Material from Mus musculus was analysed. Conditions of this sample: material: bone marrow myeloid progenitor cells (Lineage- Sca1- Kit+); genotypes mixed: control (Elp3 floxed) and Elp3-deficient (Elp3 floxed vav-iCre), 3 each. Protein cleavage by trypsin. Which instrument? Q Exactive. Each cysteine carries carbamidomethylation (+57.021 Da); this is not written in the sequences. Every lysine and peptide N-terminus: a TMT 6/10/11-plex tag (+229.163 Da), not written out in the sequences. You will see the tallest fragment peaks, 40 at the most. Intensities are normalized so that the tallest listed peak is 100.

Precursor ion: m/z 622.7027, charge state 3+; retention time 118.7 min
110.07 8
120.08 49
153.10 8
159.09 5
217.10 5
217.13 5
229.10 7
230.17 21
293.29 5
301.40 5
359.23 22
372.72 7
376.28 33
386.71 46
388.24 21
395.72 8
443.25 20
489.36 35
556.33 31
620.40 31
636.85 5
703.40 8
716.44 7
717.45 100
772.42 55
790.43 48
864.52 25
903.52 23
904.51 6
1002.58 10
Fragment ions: {"376.28": "y1", "489.36": "y2", "620.40": "y3", "717.45": "y4", "359.23": "y4²⁺", "864.52": "y5", "388.24": "b2", "556.33": "b4", "703.40": "b5", "790.43": "b6", "903.52": "b7", "1002.58": "b8", "772.42": "b6-H2O", "229.10": "internal PM", "120.08": "imm(F)", "230.17": "intact tag"}
Peptide: SAPAFSLVFPMLK
Conf.: secure, 99%
Modifications: only the fixed ones
Calculated monoisotopic mass: 1865.0891 Da
Matched intensity: 79%
Source protein: Stalled ribosome sensor GCN1 (Gcn1, E9PVA8)
Protein's organism: Mus musculus
Neutral mass: 1865.086 Da
Specificity: one end was not made by the enzyme
Residues whose order the peaks leave open: S1-A2, P3-A4